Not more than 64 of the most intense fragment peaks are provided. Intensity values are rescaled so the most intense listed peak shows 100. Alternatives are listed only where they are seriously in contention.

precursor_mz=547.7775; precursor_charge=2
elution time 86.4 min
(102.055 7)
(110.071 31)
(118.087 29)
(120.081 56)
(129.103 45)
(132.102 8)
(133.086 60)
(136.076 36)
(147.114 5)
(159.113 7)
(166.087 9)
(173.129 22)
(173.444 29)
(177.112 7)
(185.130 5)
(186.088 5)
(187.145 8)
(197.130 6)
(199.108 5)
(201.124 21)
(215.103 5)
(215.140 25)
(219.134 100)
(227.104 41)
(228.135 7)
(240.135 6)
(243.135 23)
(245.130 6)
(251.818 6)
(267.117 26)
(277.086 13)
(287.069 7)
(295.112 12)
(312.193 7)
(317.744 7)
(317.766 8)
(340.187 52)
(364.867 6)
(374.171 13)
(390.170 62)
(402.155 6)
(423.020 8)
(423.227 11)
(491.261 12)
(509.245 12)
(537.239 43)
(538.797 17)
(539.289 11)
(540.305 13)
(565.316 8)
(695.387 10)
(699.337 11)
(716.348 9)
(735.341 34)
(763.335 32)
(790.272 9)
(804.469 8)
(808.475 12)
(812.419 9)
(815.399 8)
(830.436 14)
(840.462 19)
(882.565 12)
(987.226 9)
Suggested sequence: LEM[Oxidation]FPEITV (secure, 99%)
Molecular formula: C50H79N9O16S | Mass error: +3.6 ppm | Matched intensity: 46% | Bonds covered: 6 of 8 | Source protein: Thioredoxin domain-containing protein 16 (TXNDC16, Q9P2K2) | Position in protein: 611-619 | Taxon: Homo sapiens
Ions assigned: 118.09 = y1 +V; 219.13 = y2 +T; 243.14 = b2 +LE; 390.17 = b3 +M[Oxidation]; 537.24 = b4 +F; 763.34 = b6 +PE; 201.12 = y2-H2O; 540.31 = y5-H2O; 699.34 = b6-CH4SO; 812.42 = b7-CH4SO; 215.14 = a2; 509.25 = a4; 735.34 = a6; 340.19 = internal PEI; 374.17 = internal FPE; 102.06 = immonium E; 120.08 = immonium F

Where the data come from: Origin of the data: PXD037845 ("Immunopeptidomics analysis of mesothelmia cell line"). Species sampled: Homo sapiens. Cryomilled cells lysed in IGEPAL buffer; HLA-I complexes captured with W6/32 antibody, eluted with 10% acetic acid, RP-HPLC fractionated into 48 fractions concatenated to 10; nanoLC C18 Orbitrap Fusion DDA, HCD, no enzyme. No enzymatic digestion preceded the measurement of these peptides. Spectrometer: Orbitrap Fusion.